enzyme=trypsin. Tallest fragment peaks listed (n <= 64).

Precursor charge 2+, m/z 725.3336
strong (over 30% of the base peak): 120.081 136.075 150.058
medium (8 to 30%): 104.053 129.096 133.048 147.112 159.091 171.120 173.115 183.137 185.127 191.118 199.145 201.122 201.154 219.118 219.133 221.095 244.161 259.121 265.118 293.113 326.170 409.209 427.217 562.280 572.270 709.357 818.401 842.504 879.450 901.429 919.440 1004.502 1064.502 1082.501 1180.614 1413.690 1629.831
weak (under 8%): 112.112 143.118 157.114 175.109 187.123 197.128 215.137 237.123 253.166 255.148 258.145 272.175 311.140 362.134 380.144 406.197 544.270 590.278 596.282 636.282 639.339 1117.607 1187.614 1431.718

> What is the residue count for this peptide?
The peptide is 12 residues long.

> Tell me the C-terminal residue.
Methionine [M].

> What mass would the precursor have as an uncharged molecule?
Subtract 1.00728 from the m/z and multiply the result by 2: 1448.653 Da.

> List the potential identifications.
YELSPLDTYFAM
Posterior probability: 99%

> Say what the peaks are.
150.058 y_1
221.095 y_2
293.113 b_2
406.197 b_3
590.278 b_5
919.440 b_8
1082.501 b_9
572.270 b_5-H2O
901.429 b_8-H2O
1064.502 b_9-H2O
265.118 a_2
201.122 LS internal
311.140 YF internal
326.170 PLD internal
362.134 DTY-H2O internal
380.144 DTY internal
427.217 ELSP internal
104.053 imm. M
120.081 imm. F
136.075 imm. Y

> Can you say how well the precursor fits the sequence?
The theoretical value, m/z 725.3340, yields a relative error of -0.5 ppm.

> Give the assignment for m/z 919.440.
The peak at m/z 919.440 is assigned to b_8, which represents the first 8 residues (YELSPLDT), charge 1+.